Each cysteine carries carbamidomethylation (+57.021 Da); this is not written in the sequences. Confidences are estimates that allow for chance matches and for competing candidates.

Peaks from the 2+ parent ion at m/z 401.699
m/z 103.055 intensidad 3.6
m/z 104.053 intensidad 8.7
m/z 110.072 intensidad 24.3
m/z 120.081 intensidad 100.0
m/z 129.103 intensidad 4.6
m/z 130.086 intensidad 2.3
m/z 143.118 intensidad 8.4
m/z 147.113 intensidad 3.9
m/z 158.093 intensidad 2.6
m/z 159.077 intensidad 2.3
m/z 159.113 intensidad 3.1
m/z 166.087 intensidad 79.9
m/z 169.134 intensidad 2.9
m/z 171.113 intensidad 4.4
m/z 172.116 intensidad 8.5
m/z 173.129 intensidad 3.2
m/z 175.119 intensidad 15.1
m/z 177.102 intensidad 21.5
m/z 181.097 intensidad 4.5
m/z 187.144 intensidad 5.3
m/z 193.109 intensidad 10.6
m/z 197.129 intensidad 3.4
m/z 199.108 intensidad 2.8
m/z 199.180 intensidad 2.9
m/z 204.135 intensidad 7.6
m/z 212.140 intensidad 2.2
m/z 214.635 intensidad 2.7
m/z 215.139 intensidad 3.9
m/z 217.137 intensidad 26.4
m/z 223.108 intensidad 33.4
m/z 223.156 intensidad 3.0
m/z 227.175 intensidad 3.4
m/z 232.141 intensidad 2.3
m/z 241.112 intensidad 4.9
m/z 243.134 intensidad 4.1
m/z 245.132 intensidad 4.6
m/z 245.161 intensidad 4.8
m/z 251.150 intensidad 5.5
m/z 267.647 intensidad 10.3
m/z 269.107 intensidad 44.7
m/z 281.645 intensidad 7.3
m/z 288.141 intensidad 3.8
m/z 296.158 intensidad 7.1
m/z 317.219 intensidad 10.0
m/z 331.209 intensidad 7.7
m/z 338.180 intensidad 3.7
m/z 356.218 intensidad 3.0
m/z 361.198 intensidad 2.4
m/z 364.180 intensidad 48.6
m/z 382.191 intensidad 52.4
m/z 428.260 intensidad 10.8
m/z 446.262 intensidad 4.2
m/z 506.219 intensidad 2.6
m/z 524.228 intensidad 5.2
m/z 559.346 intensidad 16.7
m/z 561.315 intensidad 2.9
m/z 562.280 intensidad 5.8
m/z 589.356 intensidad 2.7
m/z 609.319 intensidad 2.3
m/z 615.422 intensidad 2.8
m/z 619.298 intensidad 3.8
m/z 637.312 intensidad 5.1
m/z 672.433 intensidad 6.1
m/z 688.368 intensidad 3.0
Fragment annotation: 166.087 (y1), 223.108 (y2), 269.107 (b2), 382.191 (b3), 637.312 (b6), 364.180 (b3-18), 562.280 (b5-18), 281.645 (b5-18^2), 619.298 (b6-18), 241.112 (a2), 609.319 (a6), 159.077 (internal-TG), 171.113 (internal-PT-28), 181.097 (internal-PT-18), 199.108 (internal-PT), 217.137 (internal-ML-28), 245.132 (internal-ML), 104.053 (imm. M), 110.072 (imm. H), 120.081 (imm. F)
Leading candidate: HMLPTGF
Confidence: 75%
Other candidates: something else 25%
Observed mass: 801.383 Da

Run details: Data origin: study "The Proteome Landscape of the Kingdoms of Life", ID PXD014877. Sample details: organism: Gallus gallus; fraction: high-pH fraction 7. Proteolysis: trypsin. Instrument: Q Exactive; fragmentation: HCD.